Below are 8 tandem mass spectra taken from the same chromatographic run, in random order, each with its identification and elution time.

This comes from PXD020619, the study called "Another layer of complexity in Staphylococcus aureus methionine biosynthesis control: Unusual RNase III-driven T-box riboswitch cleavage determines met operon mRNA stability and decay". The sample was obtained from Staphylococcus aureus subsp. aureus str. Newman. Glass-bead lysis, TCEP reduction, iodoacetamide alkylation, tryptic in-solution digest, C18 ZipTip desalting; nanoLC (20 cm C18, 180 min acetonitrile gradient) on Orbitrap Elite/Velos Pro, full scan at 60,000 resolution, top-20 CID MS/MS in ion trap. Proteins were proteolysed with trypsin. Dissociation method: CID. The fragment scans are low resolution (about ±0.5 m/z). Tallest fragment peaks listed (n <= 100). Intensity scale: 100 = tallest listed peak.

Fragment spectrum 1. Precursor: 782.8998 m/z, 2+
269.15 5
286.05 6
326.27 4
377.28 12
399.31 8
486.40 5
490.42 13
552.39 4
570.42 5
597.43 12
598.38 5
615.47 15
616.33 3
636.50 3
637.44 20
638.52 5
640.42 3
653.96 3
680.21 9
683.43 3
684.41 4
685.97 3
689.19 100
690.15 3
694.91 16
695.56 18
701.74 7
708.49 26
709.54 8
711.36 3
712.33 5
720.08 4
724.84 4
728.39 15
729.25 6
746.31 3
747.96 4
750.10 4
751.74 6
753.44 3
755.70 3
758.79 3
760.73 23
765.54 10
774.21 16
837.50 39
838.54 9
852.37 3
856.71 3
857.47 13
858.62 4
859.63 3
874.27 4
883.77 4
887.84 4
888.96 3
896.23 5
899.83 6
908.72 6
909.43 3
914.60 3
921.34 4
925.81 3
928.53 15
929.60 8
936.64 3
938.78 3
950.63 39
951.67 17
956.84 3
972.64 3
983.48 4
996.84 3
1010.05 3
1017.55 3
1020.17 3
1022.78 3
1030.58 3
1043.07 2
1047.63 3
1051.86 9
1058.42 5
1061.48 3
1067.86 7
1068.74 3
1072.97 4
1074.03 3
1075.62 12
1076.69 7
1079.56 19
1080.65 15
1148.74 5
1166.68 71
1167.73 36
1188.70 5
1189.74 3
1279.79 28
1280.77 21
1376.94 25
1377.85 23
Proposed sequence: [+57.0215]-MPISELEAFLTEK (probable)
Marked peaks:
y3 377.28
y4 490.42
y5 637.44
y6 708.49
y7 837.50
y8 950.63
y9 1079.56
y10 1166.68
y11 1279.79
y11²⁺ 640.42
y12 1376.94
y12²⁺ 689.19
b3 399.31
b4 486.40
b5 615.47
b6 728.39
b7 857.47
b8 928.53
b9 1075.62
b10 1188.70
y10-H2O 1148.74
b5-H2O 597.43
a9 1047.63
precursor-H2O²⁺ 774.21
b5 isotope 616.33
y5 isotope 638.52
y6 isotope 709.54
b6 isotope 729.25
y7 isotope 838.54
b7 isotope 858.62
b8 isotope 929.60
y8 isotope 951.67
b9 isotope 1076.69
y9 isotope 1080.65
y10 isotope 1167.73
b10 isotope 1189.74
y11 isotope 1280.77
y12 isotope 1377.85
RT (min): 141.0

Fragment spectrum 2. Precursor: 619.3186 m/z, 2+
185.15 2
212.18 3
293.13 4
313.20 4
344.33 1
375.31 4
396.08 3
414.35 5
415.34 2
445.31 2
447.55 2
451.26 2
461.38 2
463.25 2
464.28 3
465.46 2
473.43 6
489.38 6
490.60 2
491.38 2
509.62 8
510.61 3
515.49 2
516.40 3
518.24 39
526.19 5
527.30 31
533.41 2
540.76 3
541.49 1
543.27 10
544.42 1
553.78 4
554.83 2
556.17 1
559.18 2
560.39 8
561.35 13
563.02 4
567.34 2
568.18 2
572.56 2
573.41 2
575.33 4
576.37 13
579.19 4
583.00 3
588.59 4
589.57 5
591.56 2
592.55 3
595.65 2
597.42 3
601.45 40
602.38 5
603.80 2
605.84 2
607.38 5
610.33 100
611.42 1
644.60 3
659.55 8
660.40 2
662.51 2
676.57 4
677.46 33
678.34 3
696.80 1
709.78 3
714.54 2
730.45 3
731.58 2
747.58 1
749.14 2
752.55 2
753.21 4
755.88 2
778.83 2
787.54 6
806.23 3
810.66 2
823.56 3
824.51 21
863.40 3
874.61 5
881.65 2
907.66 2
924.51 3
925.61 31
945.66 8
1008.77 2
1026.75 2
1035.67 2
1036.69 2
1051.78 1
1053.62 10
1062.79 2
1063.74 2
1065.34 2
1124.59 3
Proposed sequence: LAQTFTSNYGK[+8.0142] (confident)
Marked peaks:
y2 212.18
y3 375.31
y4 489.38
y5 576.37
y6 677.46
y7 824.51
y8 925.61
y9 1053.62
y9²⁺ 527.30
y10 1124.59
b3 313.20
b4 414.35
b5 561.35
b6 662.51
b5-H2O 543.27
precursor-H2O²⁺ 610.33
b4 isotope 415.34
y6 isotope 678.34
RT (min): 48.7

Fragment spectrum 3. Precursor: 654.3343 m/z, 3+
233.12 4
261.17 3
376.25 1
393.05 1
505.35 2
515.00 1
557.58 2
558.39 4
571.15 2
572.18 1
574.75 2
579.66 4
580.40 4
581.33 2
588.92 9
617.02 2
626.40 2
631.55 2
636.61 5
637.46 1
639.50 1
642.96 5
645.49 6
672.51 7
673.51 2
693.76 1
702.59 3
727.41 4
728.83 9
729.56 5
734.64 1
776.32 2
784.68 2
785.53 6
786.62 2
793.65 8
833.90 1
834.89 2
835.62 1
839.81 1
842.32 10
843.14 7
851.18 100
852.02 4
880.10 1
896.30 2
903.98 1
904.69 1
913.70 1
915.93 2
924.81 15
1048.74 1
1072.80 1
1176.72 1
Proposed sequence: LFDEFR[+10.0083]ETQINFQQK[+8.0142] (confident)
Marked peaks:
y4 558.39
y5 672.51
y6 785.53
y11²⁺ 728.83
y12²⁺ 793.65
y13²⁺ 851.18
y14²⁺ 924.81
b2 261.17
b9²⁺ 588.92
b10²⁺ 645.49
b11²⁺ 702.59
y13-H2O²⁺ 842.32
b10-H2O²⁺ 636.61
a2 233.12
y5 isotope 673.51
y6 isotope 786.62
RT (min): 102.6

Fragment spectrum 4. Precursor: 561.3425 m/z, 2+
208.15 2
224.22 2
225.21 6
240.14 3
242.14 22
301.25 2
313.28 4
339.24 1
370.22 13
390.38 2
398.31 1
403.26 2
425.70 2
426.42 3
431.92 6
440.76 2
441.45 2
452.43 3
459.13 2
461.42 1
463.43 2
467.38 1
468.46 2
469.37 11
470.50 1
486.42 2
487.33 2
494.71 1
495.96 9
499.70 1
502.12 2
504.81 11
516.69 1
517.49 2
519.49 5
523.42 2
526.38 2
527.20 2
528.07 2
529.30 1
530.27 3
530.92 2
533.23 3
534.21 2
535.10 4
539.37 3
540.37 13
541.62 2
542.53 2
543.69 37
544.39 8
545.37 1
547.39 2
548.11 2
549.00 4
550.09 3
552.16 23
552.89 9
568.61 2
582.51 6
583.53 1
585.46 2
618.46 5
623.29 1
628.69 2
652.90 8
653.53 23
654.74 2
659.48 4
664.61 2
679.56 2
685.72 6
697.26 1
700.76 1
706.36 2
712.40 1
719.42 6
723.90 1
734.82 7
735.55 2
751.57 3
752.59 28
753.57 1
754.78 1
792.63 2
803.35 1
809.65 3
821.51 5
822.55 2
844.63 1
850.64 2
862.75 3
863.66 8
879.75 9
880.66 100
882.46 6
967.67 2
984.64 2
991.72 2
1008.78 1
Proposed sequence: IQQVLNIASK[+8.0142] (confident)
Marked peaks:
y3 313.28
y4 426.42
y5 540.37
y6 653.53
y7 752.59
y8 880.66
y9²⁺ 504.81
b3 370.22
b4 469.37
b5 582.51
b7 809.65
y5-NH3 523.42
y9-H2O²⁺ 495.96
b4-NH3 452.43
b6-NH3 679.56
b7-NH3 792.63
y2 or b2 242.14
b8-NH3 or y8-NH3 863.66
b4 isotope 470.50
b5 isotope 583.53
y7 isotope 753.57
RT (min): 57.4

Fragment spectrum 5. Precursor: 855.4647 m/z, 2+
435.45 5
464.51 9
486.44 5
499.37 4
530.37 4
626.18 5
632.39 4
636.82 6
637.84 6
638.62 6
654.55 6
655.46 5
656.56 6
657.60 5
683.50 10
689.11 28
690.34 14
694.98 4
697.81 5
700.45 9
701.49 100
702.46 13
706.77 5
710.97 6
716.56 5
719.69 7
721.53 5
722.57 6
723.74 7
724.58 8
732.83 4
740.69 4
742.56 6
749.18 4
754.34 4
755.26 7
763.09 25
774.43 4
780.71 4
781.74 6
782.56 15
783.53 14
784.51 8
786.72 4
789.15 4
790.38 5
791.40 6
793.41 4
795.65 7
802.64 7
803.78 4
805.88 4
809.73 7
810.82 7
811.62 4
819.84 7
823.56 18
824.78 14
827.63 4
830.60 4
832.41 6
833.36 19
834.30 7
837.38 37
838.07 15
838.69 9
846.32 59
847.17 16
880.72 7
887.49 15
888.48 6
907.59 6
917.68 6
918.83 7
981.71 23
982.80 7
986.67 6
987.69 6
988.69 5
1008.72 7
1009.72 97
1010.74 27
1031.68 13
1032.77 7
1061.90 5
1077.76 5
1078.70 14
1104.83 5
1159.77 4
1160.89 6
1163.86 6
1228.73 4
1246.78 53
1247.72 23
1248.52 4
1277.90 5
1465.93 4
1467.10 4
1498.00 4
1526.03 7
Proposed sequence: IIAR[+10.0083]PYVGEPGNFTR[+10.0083] (confident)
Marked peaks:
y6 701.49
y7 830.60
y8 887.49
y9 986.67
y11 1246.78
b4 464.51
b6 724.58
b7 823.56
b8 880.72
b9 1009.72
b11 1163.86
b12 1277.90
b14 1526.03
y4-NH3 530.37
y6-H2O 683.50
y11-H2O 1228.73
y13-H2O 1465.93
a9 981.71
a10 1078.70
precursor-H2O²⁺ 846.32
y6 isotope 702.46
y8 isotope 888.48
b9 isotope 1010.74
y11 isotope 1247.72
y13-H2O isotope 1467.10
RT (min): 61.0

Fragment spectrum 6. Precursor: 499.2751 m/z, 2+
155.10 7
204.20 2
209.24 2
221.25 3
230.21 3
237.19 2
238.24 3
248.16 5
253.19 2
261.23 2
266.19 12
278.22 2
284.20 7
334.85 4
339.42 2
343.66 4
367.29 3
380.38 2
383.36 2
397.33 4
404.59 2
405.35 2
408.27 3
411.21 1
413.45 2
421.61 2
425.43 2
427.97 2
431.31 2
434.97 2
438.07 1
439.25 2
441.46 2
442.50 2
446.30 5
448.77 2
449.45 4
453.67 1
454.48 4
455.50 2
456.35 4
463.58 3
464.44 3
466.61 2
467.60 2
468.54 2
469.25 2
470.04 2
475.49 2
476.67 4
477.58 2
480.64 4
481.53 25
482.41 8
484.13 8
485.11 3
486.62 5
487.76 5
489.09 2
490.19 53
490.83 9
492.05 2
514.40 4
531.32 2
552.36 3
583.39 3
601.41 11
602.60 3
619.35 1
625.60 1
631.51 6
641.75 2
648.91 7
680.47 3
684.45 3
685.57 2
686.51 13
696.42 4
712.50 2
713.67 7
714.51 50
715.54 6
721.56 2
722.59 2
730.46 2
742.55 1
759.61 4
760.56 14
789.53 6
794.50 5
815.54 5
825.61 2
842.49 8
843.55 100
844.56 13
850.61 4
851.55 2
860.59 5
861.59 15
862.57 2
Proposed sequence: AR[+10.0083]EFSLEK[+8.0142] (confident)
Marked peaks:
y1 155.10
y2 284.20
y3 397.33
y4 484.13
y5 631.51
y6 760.56
b2 238.24
b3 367.29
b4 514.40
b5 601.41
b6 714.51
b7 843.55
y2-H2O 266.19
b2-NH3 221.25
b5-H2O 583.39
b6-H2O 696.42
b7-H2O 825.61
a6 686.51
precursor-H2O²⁺ 490.19
y4 isotope 485.11
b5 isotope 602.60
b6 isotope 715.54
b7 isotope 844.56
RT (min): 33.8

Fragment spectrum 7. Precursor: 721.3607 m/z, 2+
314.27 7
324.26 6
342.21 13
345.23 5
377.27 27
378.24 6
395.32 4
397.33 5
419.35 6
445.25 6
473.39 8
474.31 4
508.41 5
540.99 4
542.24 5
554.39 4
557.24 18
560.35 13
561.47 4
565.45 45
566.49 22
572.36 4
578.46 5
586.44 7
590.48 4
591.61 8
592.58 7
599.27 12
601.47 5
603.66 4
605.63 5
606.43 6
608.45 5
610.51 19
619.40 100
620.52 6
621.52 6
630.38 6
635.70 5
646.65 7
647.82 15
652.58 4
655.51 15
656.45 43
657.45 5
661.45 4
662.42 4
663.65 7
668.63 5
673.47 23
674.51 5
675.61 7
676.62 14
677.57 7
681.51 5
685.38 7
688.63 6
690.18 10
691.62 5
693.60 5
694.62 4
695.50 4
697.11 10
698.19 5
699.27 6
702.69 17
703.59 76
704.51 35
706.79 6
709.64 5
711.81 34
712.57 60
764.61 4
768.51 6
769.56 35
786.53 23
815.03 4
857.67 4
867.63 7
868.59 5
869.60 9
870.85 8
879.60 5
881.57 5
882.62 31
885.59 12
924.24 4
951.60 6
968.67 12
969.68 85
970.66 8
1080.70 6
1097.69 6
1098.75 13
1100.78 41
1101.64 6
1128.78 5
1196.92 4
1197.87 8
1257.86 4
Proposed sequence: FGHMSLIVNEER[+10.0083] (confident)
Marked peaks:
y4 557.24
y5 656.45
y6 769.56
y7 882.62
y8 969.68
y9 1100.78
y10²⁺ 619.40
y11²⁺ 647.82
b3 342.21
b4 473.39
b5 560.35
b6 673.47
b7 786.53
b8 885.59
b10 1128.78
b11 1257.86
y8-H2O 951.60
y10-H2O²⁺ 610.51
b3-H2O 324.26
b6-H2O 655.51
b7-H2O 768.51
b8-H2O 867.63
a4 445.25
precursor-H2O²⁺ 712.57
b5 isotope 561.47
y5 isotope 657.45
b6 isotope 674.51
b8-H2O isotope 868.59
y8 isotope 970.66
y9 isotope 1101.64
RT (min): 65.3

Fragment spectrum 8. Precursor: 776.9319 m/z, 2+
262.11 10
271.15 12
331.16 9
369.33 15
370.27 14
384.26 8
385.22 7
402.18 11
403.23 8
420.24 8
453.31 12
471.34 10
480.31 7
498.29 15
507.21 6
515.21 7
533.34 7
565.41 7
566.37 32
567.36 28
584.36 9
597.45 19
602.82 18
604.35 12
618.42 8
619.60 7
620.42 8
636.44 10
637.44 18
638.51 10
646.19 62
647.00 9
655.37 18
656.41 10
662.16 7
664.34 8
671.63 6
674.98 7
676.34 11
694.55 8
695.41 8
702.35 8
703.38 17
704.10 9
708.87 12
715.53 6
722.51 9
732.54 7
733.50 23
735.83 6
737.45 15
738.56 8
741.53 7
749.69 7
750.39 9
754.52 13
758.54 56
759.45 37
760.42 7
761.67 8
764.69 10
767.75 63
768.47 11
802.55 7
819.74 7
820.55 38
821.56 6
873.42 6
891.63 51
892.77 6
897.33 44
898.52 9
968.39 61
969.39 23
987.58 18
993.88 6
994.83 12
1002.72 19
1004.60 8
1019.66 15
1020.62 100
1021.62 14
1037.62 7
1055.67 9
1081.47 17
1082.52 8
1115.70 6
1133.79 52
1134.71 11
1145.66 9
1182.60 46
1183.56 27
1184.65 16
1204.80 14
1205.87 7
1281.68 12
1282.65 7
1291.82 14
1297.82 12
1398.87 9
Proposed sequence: FNSAIEASK[+8.0142]VELTK[+8.0142] (confident)
Marked peaks:
y3 369.33
y4 498.29
y5 597.45
y6 733.50
y7 820.55
y8 891.63
y9 1020.62
y10 1133.79
y11 1204.80
y12 1291.82
b2 262.11
b4 420.24
b5 533.34
b10 1055.67
b12 1297.82
b13 1398.87
y4-H2O 480.31
y10-H2O 1115.70
b3-H2O 331.16
b4-H2O 402.18
b5-H2O 515.21
b10-H2O 1037.62
precursor-H2O²⁺ 767.75
y7 isotope 821.56
y8 isotope 892.77
y9 isotope 1021.62
y10 isotope 1134.71
y11 isotope 1205.87
RT (min): 59.8